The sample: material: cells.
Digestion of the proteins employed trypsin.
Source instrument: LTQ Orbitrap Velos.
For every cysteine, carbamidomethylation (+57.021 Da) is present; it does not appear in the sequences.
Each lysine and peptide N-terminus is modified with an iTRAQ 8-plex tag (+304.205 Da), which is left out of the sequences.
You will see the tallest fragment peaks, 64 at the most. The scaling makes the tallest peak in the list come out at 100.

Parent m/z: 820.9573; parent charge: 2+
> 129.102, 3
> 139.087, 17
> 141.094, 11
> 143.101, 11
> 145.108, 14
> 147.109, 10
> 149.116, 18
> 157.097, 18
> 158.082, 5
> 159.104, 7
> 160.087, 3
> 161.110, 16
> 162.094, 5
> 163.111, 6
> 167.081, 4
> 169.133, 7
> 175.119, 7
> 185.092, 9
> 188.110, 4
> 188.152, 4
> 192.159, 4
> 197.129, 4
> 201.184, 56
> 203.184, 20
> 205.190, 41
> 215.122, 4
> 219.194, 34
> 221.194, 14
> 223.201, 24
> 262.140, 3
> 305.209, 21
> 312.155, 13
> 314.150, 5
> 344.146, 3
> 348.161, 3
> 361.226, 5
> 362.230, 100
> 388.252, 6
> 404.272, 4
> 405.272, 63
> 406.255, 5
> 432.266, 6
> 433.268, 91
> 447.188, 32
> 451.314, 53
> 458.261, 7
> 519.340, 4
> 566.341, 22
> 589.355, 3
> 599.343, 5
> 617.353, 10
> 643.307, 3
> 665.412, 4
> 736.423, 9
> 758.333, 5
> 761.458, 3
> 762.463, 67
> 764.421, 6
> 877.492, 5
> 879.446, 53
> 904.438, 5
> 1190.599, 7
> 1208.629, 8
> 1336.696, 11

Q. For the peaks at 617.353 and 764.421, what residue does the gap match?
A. Observed 147.068, residue mass 147.068, matched to phenylalanine (F).

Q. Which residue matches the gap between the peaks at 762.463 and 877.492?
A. The residue mass of aspartate (D) is 115.027, which matches the gap of 115.029.

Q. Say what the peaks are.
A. 157.097 -> internal PS-CO | 167.081 -> internal PS-H2O | 169.133 -> internal PV-CO | 185.092 -> internal PS | 197.129 -> internal PV | 305.209 -> whole tag | 312.155 -> internal DPV | 362.230 -> b1+ | 405.272 -> a2+ | 433.268 -> b2+ | 447.188 -> internal PSFD | 451.314 -> y1+ | 566.341 -> y2+ | 589.355 -> a4+ | 599.343 -> b4-H2O+ | 617.353 -> b4+ | 643.307 -> internal PSFDPV | 665.412 -> y3+ | 736.423 -> a5+ | 762.463 -> y4+ | 764.421 -> b5+ | 877.492 -> y5+ | 879.446 -> b6+ | 1190.599 -> b9+ | 1208.629 -> y8+

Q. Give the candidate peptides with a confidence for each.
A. GAPSFDPVDK
Chance of being right: 99%

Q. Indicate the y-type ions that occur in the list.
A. y1, y2, y3, y4, y5 and y8.

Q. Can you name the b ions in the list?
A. b1, b2, b4, b5, b6 and b9.

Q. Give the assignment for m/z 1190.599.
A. m/z 1190.599 is labelled b9+, which refers to the first 9 residues (GAPSFDPVD), charge 1+.

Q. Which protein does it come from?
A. Uncharacterized protein (PTTT1_LOCUS27504, A0A8J9TP35), residues 35 to 44.